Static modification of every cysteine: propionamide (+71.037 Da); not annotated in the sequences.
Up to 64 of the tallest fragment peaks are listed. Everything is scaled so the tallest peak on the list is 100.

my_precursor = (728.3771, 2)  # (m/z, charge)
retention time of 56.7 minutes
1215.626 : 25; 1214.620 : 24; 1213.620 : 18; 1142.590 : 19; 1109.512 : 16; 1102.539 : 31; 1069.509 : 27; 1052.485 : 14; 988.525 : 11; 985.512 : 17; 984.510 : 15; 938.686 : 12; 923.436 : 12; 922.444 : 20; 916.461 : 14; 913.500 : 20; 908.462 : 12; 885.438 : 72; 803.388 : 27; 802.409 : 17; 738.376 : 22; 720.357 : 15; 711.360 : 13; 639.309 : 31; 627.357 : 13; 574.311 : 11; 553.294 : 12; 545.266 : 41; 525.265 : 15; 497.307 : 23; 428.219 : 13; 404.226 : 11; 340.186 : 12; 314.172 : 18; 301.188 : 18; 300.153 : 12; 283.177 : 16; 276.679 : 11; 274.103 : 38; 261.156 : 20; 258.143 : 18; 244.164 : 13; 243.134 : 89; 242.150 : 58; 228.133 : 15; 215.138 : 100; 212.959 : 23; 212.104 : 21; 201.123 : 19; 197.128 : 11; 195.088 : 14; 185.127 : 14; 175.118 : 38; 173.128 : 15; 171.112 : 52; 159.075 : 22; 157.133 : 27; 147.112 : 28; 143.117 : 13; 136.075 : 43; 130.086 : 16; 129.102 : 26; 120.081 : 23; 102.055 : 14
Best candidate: LEAGTVFVNTYNK
Assignment confidence: 0.99
Modifications: none
Chemical formula: C66H102N16O21
Theoretical neutral mass: 1454.7405 Da
Precursor error: -0.6 ppm
Share of listed intensity explained: 44%
Bonds covered: 9 of 12
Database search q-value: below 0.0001
Residues whose order the peaks leave open: L1-E2, G4-T5, T10-Y11
Fragment ions: Imm-E at 102.055 | Imm-F at 120.081 | y1-H2O at 129.102 | y1-NH3 at 130.086 | Imm-Y at 136.075 | y1 at 147.112 | a2 at 215.138 | b2 at 243.134 | int(GTV) at 258.143 | y2 at 261.156 | b3 at 314.172 | y4 at 525.265 | b6-H2O at 553.294 | y5 at 639.309 | y6-H2O at 720.357 | y6 at 738.376 | y7 at 885.438 | y8 at 984.510 | y8 isotope at 985.512 | y10 at 1142.590 | y11 at 1213.620 | y11 isotope at 1214.620
Apparently also in the isolation window: VAAIDALNDGELQK (2+, m/z 728.89): b2 at 171.112 | b3 at 242.150 | y7 at 803.388 | b11 at 1069.509 | y10 at 1102.539 | y11 at 1215.626

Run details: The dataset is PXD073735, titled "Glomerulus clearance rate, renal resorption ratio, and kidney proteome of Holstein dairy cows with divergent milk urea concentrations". The sample was prepared from Bos taurus. Conditions of this sample: strain: German Holstein; material: kidney cortex and medulla; medium: total mixed ration, 15% crude protein. Proteins were proteolysed with trypsin. Acquisition was done on Q Exactive HF.